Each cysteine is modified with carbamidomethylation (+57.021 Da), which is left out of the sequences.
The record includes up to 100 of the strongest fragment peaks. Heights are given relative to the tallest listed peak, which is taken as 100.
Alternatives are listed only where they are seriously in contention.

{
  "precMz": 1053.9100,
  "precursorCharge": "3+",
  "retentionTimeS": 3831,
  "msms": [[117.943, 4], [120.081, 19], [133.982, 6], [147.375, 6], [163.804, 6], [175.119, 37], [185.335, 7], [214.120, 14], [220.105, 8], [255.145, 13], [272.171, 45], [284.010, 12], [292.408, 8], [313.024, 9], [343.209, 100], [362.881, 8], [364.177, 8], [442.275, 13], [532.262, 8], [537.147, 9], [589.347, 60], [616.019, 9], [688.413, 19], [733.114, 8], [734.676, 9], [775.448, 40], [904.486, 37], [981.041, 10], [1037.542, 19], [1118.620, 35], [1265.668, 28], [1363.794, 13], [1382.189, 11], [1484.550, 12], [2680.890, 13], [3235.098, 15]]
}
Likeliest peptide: TRIIYFDQILVNVGNFFTLESVFVAPR picked at isotope +1
Match confidence: probable
Formula: C150H228N36O39 | Calculated mass: 3157.6964 Da | Explained intensity: 67% | Backbone bonds with an ion: 10 of 26 | Observed mass: 3158.708 Da (M+1 peak) | Order not shown by the fragments: T1-Q8, I9-F17, T18-L19
Explained peaks: F immonium = 120.08; y1 = 175.12; int(VN) = 214.12; y2-NH3 = 255.15; y2 = 272.17; y3 = 343.21; y4 = 442.28; y5 = 589.35; y6 = 688.41; y7 = 775.45; y8 = 904.49; b8 = 1037.54; y10 = 1118.62

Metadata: Taxonomy: Homo sapiens. Proteolysis was carried out with trypsin. Frag. method: HCD.